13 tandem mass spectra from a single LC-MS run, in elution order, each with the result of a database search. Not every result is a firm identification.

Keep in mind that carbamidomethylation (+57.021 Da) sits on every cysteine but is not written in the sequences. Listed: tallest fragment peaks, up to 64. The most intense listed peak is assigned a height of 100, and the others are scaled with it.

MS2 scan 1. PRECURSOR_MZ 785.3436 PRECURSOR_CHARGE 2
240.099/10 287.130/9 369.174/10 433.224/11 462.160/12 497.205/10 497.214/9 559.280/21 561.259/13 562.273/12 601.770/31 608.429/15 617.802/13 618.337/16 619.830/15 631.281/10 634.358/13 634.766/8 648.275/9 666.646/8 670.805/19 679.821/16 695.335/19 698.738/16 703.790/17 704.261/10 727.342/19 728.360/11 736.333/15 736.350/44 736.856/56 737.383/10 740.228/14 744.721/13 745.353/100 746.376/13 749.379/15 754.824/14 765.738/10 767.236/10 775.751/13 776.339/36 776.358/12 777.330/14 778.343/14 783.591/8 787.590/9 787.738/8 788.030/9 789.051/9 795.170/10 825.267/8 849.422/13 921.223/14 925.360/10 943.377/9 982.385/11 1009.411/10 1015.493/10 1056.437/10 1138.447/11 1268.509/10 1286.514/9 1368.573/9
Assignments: 561.259 y4, 240.099 b2 +(pyro)-QQ, 497.205 b4 +EQ, 1009.411 b7 +LRY(ph), 1138.447 b8 +E, 287.130 y2-NH3, 943.377 y6-NH3, 1056.437 y7-NH3, 736.350 p-H3PO4^2, 776.339 p-H2O^2, 736.856 p-H3PO4^2 iso1
Hits:
#1 (pyro)-QQEQLRY(ph)EQER, probability 90%
Monoisotopic mass: 1568.6621 Da; Intensity explained: 22%; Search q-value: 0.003; Protein match: Scaffold attachment factor B2 (SAFB2, Q14151); Neutral mass: 1568.673 Da; Stretches of unproven order: Q1-Q2, E3-Q4, L5-Y7, Q9-R11

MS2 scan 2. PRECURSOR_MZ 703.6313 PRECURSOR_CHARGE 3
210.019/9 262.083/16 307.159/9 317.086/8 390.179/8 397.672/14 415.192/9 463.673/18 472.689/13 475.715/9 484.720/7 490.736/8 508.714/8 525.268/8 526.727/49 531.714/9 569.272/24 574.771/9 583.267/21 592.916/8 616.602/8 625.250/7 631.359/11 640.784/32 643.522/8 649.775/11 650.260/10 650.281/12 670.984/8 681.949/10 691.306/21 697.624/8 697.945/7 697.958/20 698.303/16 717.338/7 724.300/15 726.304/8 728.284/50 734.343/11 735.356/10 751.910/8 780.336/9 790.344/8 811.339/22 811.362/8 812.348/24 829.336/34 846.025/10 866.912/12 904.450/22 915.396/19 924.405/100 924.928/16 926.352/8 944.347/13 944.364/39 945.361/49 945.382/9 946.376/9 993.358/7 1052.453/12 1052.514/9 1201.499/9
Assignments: 728.284 y6, 829.336 y7 +T, 944.364 y8 +D, 472.689 y8^2, 1201.499 y11 +SGI, 649.775 y12^2 +P, 924.405 y17^2, 616.602 y17^3, 262.083 b2 +TC, 724.300 b6, 811.339 b7 +S, 1052.453 b10 +PSG, 526.727 b10^2, 583.267 b11^2 +I, 640.784 b12^2 +D, 691.306 b13^2 +T, 926.352 y8-H2O, 463.673 y8-H2O^2, 915.396 y17-H2O^2, 790.344 b15-H2O^2, 670.984 p-H3PO4^3, 697.624 p-H2O^3, 697.958 p-NH3^3, 650.281 y12^2 iso1
Hits:
#1 TCPVHESPSGIDTSETS(ph)PK, probability 70%
#2 TCPVHESPSGIDTSET(ph)SPK, probability 10%
#3 TCPVHESPSGIDTS(ph)ETSPK, probability 5%
The fragments leave the site open.
Protein match: GON-4-like protein (GON4L, Q3T8J9); Neutral mass: 2107.872 Da

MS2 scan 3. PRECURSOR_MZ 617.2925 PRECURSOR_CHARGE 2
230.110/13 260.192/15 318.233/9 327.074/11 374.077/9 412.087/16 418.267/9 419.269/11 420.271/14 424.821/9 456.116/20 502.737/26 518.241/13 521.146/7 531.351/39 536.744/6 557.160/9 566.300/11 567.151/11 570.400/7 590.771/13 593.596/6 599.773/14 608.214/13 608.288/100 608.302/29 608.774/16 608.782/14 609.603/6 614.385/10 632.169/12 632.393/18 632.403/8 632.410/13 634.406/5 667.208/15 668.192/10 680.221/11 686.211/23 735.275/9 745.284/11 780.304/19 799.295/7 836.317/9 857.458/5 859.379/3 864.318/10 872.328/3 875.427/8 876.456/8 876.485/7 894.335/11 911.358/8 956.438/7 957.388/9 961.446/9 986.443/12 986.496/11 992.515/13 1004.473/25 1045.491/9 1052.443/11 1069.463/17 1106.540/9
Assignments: 260.192 y2 +LK, 418.267 y4 +TG, 531.351 y5 +L, 632.393 y6 +T, 875.427 y7 +Y(ph), 1004.473 y8 +E, 502.737 y8^2, 230.110 b2 +QT, 614.385 y6-H2O, 986.443 y8-H2O, 686.211 b5-NH3, 799.295 b6-NH3, 1069.463 b9-H2O, 608.288 p-H2O^2, 608.782 p-NH3^2
Hits:
#1 QTEY(ph)TLTGLK, probability 99%
Monoisotopic mass: 1232.5690 Da; Intensity explained: 40%; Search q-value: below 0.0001; Protein match: Fibronectin type III and SPRY domain-containing protein 1 (FSD1, Q9BTV5); Neutral mass: 1232.570 Da; Stretches of unproven order: Q1-T2, T7-G8, L9-K10

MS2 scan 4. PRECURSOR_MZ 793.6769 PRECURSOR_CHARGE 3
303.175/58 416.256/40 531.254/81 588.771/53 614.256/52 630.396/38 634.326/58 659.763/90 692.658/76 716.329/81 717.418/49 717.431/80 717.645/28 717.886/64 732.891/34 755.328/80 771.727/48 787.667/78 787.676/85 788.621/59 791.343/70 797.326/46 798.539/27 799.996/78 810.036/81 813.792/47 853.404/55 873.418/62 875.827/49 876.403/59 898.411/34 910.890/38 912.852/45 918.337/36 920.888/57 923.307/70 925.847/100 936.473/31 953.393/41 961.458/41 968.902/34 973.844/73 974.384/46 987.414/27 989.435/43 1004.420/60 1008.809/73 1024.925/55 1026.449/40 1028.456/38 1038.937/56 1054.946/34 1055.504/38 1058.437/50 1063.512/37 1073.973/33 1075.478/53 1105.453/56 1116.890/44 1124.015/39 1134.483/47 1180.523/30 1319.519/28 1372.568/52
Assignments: 303.175 y2 +QR, 416.256 y3 +L, 630.396 y5 +TL, 717.431 y6 +S, 531.254 y8^2 +TY(ph), 588.771 y9^2 +D, 953.393 y15^2, 987.414 b9, 659.763 b12^2 +SED, 925.847 b16^2, 1038.937 b18^2 +LL, 787.676 p-H2O^3
Hits:
#1 LGTTTHDTCSEDTY(ph)STLLQR, probability 75%
#2 LGTTTHDTCSEDT(ph)YSTLLQR, probability 10%
The fragments leave the site open.
Protein match: Protein FAM193A (FAM193A, P78312); Neutral mass: 2378.009 Da

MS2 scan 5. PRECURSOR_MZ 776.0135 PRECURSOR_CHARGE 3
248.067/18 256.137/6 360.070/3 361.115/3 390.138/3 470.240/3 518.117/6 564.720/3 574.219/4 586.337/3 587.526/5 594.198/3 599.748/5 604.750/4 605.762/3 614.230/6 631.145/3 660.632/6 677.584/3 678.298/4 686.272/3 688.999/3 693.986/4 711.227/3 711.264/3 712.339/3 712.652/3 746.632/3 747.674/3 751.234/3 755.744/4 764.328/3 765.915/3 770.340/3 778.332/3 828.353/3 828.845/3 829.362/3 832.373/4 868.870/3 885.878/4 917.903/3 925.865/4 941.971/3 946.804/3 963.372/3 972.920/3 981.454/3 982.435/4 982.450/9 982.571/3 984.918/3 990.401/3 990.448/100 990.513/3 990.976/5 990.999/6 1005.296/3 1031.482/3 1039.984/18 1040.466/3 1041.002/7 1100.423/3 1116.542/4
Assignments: 390.138 y2 +Y(ph)K, 599.748 y9^2, 828.353 y13^2, 990.448 y16^2 +PLN, 660.632 y16^3, 1039.984 y17^2 +V, 248.067 b2 +SC, 981.454 y16-H2O^2, 1031.482 y17-NH3^2, 770.340 p-NH3^3, 470.240 internal CVPL
Hits:
#1 SCVPLNTNELNSNENIHY(ph)K, probability 75%
#2 SCVPLNTNELNS(ph)NENIHYK, probability 15%
The fragments leave the site open.
Protein match: Calmodulin-regulated spectrin-associated protein 2 (CAMSAP2, Q08AD1); Neutral mass: 2325.019 Da

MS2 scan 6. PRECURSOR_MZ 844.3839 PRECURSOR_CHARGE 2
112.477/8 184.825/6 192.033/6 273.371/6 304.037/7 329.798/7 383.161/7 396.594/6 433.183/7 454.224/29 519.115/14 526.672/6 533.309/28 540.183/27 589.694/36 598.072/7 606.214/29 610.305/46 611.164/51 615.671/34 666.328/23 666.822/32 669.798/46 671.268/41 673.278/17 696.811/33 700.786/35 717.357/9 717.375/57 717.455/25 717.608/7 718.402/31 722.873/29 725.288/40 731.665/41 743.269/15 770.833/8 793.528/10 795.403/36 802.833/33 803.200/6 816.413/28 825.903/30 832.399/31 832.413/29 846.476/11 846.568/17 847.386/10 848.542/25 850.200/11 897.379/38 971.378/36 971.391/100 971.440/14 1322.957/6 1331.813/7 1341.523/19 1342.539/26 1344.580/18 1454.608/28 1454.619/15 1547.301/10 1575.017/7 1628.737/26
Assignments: 717.375 y7, 832.399 y8 +D, 666.328 y12^2, 722.873 y13^2 +L, 971.391 b7, 1341.523 b11, 671.268 b11^2, 1454.619 b12 +L, 795.403 p-H3PO4^2
Hits:
#1 Y(ph)LLDRDDPSDALSK, probability 90%
Monoisotopic mass: 1686.7502 Da; Intensity explained: 24%; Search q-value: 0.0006; Protein match: Nuclear receptor coactivator 3 (NCOA3, Q9Y6Q9); Neutral mass: 1686.753 Da; Stretches of unproven order: L3-D6, P8-A11, S13-K14

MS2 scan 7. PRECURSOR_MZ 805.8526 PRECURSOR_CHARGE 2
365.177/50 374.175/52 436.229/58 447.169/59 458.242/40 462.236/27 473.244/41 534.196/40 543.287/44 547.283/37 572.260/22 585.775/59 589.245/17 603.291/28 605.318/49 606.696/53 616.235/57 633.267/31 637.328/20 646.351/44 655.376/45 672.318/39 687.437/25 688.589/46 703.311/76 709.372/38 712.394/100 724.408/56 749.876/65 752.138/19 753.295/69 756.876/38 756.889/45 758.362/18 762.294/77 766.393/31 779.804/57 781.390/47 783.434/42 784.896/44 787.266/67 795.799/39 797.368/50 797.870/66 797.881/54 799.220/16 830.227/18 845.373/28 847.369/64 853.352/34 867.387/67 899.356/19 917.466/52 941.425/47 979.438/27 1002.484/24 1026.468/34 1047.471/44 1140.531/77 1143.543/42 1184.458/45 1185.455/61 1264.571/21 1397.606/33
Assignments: 447.169 y3 +GY(ph)K, 534.196 y4 +S, 633.267 y5 +V, 853.352 y7 +GY, 1184.458 y10 +DES, 758.362 b7, 616.235 y5-NH3, 797.368 b8-H2O, 756.876 p-H3PO4^2, 1185.455 y10 iso1
Hits:
#1 VDLVDESGYVSGY(ph)K, probability 90%
Monoisotopic mass: 1609.6913 Da; Intensity explained: 15%; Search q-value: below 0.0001; Protein match: Tubulin polymerization-promoting protein (TPPP, O94811); Neutral mass: 1609.691 Da; Stretches of unproven order: V1-V4, D5-S7, G8-Y9, G12-K14

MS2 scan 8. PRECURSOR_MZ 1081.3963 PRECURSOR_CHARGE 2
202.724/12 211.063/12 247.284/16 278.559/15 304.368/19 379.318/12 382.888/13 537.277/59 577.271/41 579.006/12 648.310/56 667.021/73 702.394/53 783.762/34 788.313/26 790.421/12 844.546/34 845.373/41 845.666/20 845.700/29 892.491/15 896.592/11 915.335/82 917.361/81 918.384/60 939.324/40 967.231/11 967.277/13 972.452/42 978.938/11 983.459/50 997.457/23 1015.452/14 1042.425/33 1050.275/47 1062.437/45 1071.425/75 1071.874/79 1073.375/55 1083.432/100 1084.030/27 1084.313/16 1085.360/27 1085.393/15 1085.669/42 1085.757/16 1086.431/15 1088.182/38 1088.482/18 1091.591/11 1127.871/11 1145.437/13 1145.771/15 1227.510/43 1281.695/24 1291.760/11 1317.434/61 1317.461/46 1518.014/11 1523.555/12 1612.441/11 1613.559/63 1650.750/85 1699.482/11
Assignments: 845.373 y6, 1613.559 y12, 1317.434 b11
Hits:
#1 AMMSQSGHEY(ph)DPINY(ph)MK, probability 55%
Neutral mass: 2160.778 Da

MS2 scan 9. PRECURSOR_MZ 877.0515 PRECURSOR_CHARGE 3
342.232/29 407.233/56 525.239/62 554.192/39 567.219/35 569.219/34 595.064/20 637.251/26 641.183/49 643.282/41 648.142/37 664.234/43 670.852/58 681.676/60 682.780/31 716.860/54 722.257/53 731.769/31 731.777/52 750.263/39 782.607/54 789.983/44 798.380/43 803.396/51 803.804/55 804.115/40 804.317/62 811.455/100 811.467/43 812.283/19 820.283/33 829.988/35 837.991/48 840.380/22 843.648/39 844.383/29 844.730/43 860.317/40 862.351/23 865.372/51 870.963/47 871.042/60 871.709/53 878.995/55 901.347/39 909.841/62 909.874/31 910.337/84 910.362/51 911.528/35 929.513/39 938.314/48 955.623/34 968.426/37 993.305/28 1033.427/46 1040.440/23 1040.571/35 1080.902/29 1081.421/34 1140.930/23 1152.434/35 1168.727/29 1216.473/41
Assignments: 811.455 y7, 670.852 y12^2, 567.219 b5, 860.317 b15^2, 909.841 b16^2 +V, 722.257 b13-H2O^2, 844.383 p-H3PO4^3, 871.042 p-H2O^3, 910.337 b16^2 iso1
Hits:
#1 KVS(ph)GDS(ph)SHTETTAEEVPEDPLLK, probability 10%
#2 KVS(ph)GDSS(ph)HTETTAEEVPEDPLLK, probability 10%
#3 KVS(ph)GDSSHTETT(ph)AEEVPEDPLLK, probability 10%
The fragments leave the site open.
Neutral mass: 2628.133 Da

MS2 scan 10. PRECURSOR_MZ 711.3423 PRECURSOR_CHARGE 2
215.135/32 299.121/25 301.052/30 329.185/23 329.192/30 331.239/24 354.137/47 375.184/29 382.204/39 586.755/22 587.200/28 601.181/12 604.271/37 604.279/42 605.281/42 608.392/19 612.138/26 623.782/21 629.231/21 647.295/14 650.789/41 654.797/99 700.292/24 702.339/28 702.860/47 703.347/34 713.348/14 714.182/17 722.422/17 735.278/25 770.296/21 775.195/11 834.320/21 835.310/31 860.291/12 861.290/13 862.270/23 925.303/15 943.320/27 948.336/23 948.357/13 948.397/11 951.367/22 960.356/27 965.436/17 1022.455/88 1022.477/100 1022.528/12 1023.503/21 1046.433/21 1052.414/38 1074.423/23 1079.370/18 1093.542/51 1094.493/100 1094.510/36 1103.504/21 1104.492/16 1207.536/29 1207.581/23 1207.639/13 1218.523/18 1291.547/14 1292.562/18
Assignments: 331.239 y3 +ALK, 965.436 y7, 1022.455 y8 +G, 1207.536 y10 +NA, 604.271 y10^2, 654.797 y11^2 +T, 215.135 b2 +LT, 329.185 b3 +N, 948.397 y7-NH3, 1291.547 y11-NH3, 382.204 b4-H2O, 960.356 b8-H2O, 1074.423 b9-NH3, 702.339 p-H2O^2
Hits:
#1 LTNAGY(ph)DYLALK, probability 55%
#2 LTNAGYDY(ph)LALK, probability 45%
The fragments leave the site open.
Protein match: Serine/threonine-protein kinase RIO2 (RIOK2, Q9BVS4); Neutral mass: 1420.670 Da

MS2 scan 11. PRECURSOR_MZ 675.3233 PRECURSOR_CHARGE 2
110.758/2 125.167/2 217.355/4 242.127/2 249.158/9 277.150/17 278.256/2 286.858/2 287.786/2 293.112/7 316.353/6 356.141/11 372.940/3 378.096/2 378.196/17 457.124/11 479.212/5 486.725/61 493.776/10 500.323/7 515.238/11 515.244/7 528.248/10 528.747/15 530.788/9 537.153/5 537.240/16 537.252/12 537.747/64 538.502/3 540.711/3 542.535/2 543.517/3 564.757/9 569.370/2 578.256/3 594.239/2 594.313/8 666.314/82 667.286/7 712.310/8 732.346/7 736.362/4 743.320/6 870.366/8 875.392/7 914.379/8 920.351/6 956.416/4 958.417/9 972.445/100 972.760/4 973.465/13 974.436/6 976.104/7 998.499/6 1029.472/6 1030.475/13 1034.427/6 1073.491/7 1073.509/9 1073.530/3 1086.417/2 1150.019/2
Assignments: 875.392 y7, 972.445 y8 +P, 486.725 y8^2, 1073.491 y9 +T, 537.252 y9^2, 277.150 b2 +YL, 378.196 b3 +T, 920.351 b7, 528.248 y9-H2O^2, 249.158 a2, 666.314 p-H2O^2
Hits:
#1 YLTPY(ph)DSLLGK, probability 90%
Monoisotopic mass: 1348.6316 Da; Intensity explained: 47%; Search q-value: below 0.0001; Protein match: Trinucleotide repeat-containing gene 18 protein (TNRC18, O15417); Neutral mass: 1348.632 Da; Stretches of unproven order: Y1-L2, Y5-S7, L8-K11

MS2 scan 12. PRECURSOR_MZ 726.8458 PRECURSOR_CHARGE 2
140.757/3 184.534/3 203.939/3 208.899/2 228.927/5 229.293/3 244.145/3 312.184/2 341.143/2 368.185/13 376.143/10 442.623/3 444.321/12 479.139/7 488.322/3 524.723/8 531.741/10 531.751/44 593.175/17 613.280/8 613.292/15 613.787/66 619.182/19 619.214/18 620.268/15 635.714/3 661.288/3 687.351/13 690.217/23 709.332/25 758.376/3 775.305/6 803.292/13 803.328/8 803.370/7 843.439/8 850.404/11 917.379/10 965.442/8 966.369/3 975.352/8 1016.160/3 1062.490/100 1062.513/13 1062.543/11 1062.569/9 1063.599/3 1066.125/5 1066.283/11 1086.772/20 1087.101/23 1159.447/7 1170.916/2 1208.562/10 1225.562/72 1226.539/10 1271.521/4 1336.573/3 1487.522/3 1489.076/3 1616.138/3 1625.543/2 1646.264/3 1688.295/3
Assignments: 444.321 y4, 687.351 y5 +Y(ph), 850.404 y6 +Y, 965.442 y7 +D, 1062.490 y8 +P, 531.751 y8^2, 1225.562 y9 +Y, 613.280 y9^2, 1336.573 y10-NH3, 619.182 internal PDYY(ph), 690.217 internal PDYY(ph)A
Hits:
#1 VQYPDYY(ph)AIIK, probability 98%
Monoisotopic mass: 1451.6738 Da; Intensity explained: 41%; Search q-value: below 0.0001; Protein match: Protein polybromo-1 (PBRM1, Q86U86); Neutral mass: 1451.677 Da; Stretches of unproven order: V1-Q2, A8-K11

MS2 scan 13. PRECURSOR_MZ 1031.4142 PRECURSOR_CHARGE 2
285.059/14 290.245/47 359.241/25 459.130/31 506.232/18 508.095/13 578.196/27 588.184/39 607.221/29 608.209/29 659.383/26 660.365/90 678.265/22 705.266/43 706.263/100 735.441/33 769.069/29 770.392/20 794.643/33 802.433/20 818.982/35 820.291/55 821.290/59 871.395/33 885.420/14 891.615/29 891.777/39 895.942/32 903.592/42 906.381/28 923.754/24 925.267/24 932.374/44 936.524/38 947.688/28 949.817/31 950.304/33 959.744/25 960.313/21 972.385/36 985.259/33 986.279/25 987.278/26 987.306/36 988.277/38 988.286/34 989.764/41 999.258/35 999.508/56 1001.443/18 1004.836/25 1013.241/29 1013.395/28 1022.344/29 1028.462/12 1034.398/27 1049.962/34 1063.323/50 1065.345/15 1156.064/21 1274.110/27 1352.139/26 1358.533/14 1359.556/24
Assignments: 359.241 y3 +AIR, 999.508 y8, 459.130 b4, 705.266 b6 +FV, 820.291 b7 +D, 1063.323 b8 +Y(ph), 770.392 y6-NH3, 885.420 y7-NH3, 588.184 b5-H2O
Hits:
#1 SGY(ph)AFVDY(ph)PDQNWAIR, probability 90%
Monoisotopic mass: 2060.8071 Da; Intensity explained: 16%; Protein match: Insulin-like growth factor 2 mRNA-binding protein 2 (IGF2BP2, Q9Y6M1); Neutral mass: 2060.814 Da; Stretches of unproven order: S1-A4, F5-V6, P9-W13, A14-R16

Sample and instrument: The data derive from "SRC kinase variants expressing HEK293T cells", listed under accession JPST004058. The sample analysed here came from Homo sapiens. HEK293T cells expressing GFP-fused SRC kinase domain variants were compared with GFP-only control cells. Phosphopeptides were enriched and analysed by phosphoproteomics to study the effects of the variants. Sample conditions: strain: HEK293T; material: cell lysate; extract: TiO2 phosphopeptide enrichment. The peptides come from proteins digested with trypsin.